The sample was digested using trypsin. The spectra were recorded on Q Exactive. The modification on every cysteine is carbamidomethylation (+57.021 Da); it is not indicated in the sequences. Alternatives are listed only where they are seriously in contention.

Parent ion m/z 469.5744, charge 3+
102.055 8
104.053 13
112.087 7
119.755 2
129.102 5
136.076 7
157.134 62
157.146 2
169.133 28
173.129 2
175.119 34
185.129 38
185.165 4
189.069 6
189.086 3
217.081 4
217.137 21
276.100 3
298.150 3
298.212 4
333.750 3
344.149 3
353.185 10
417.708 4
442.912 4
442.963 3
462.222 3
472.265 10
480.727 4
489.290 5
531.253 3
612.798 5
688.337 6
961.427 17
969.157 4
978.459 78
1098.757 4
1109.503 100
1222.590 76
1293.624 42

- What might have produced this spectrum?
  LALMGSESESARR, probability 0.99

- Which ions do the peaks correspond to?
  1109.503 -> y10 | 978.459 -> y9 | 1222.590 -> y11 | 157.134 -> a2 | 1293.624 -> y12 | 185.129 -> b2 | 175.119 -> y1 | 961.427 -> y9-NH3 | 104.053 -> imm. M | 353.185 -> y6 2+ | 472.265 -> y4-NH3 | 102.055 -> imm. E | 112.087 -> imm. R-NH3 | 688.337 -> y6-NH3 | 189.069 -> internal-MG | 489.290 -> y4 | 417.708 -> y7 2+ | 217.081 -> internal-SE | 298.212 -> b3 | 480.727 -> y9-H2O 2+ | 189.086 -> internal-SE-CO | 276.100 -> internal-MGS

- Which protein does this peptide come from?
  Uncharacterized protein (HMPREF9195_00429, A0AA87NTM1, Treponema medium), residues 494 to 506.

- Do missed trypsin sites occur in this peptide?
  Missed after R12; count 1.

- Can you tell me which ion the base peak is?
  The annotation at m/z 1109.503 is y10, which stands for the last 10 residues (MGSESESARR), charge 1+.